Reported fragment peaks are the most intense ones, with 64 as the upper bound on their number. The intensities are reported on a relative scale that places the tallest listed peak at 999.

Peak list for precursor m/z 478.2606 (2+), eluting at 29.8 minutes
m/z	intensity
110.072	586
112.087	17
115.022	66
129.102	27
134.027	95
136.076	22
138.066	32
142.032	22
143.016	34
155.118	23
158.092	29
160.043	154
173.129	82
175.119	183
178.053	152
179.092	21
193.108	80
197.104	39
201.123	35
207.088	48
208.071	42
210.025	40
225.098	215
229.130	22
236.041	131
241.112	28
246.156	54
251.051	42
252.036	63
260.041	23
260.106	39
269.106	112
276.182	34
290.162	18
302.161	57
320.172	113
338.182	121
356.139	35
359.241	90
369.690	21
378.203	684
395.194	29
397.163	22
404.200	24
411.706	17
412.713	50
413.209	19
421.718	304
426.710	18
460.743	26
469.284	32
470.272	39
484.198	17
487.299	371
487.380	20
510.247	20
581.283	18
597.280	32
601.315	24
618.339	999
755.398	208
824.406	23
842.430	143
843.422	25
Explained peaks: 175.119: y1, 246.156: y2, 359.241: y3, 487.299: y4, 618.339: y5, 755.398: y6, 378.203: y6++, 842.430: y7, 421.718: y7++, 201.123: b2, 338.182: b3, 597.280: b5, 158.092: y1-NH3, 229.130: y2-NH3, 470.272: y4-NH3, 601.315: y5-NH3, 369.690: y6-NH3++, 412.713: y7-H2O++, 413.209: y7-NH3++, 320.172: b3-H2O, 173.129: a2, 197.104: internal SH-CO, 207.088: internal SH-H2O, 225.098: internal SH, 241.112: internal HM-CO, 260.106: internal MQ, 269.106: internal HM, 356.139: internal SHM, 397.163: internal HMQ, 484.198: internal SHMQ, 510.247: internal HMQL, 110.072: immonium H, 112.087: immonium R-NH3
Suggested sequence: LSHMQLAR
Estimated probability: 0.99
Modifications: none; Chemical formula: C40H70N14O11S; Theoretical neutral mass: 954.5069 Da; Precursor mass error: -0.3 ppm; Cleavages seen: 7 of 7; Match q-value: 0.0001

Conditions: Digestion was done with trypsin. Instrument: Q Exactive, HCD.